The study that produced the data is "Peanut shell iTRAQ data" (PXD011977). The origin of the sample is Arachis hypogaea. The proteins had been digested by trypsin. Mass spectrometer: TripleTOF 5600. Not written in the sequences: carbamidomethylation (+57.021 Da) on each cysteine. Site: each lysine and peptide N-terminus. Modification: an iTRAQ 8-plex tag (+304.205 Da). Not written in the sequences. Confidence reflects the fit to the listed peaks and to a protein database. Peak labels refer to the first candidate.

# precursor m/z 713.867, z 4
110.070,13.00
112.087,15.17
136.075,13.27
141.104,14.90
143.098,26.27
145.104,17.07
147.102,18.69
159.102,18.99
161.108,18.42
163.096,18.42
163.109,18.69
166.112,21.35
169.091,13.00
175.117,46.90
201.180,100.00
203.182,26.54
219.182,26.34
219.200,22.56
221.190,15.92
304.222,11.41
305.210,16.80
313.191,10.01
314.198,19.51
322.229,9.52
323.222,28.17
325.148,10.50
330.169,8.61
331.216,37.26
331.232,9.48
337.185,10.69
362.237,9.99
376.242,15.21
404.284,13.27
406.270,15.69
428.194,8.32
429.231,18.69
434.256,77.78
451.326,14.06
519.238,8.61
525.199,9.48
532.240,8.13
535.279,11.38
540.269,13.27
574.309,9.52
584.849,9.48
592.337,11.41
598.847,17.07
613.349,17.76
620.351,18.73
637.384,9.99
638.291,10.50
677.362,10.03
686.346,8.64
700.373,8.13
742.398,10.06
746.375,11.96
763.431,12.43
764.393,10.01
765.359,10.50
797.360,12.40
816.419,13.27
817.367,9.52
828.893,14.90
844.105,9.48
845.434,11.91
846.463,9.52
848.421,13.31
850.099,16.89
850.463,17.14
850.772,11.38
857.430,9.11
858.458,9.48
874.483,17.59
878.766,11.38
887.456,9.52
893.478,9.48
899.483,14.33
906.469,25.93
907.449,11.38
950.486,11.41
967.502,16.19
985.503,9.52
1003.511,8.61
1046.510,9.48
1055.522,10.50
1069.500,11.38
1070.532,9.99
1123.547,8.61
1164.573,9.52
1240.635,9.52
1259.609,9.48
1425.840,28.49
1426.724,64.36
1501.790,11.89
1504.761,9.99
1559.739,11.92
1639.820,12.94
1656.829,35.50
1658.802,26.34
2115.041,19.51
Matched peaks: y1 at 175.117, y2 at 331.216, y2^2 at 166.112, y16 at 1559.739, y17 at 1656.829, y17^2 at 828.893, b1 at 434.256, b3 at 677.362, b4 at 764.393, b5^2 at 598.847, b21^3 at 893.478, y2-NH3 at 314.198, y5-NH3 at 613.349, y6-NH3 at 742.398, y9-NH3 at 1055.522, b4-H2O at 746.375, a2 at 592.337, R-NH3 immonium at 112.087, cleaved tag at 305.210
Peptide call: EWGSKPGSGGAASAQNEAIDRR
Estimated probability: 90%
Modified residues: only the fixed ones
Chemical formula: C106[13C]14H194N38[15N]2O40
Calculated monoisotopic mass: 2851.4786 Da
Matched intensity: 25%
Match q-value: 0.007
Residues whose order the peaks leave open: W2-G3, G7-D20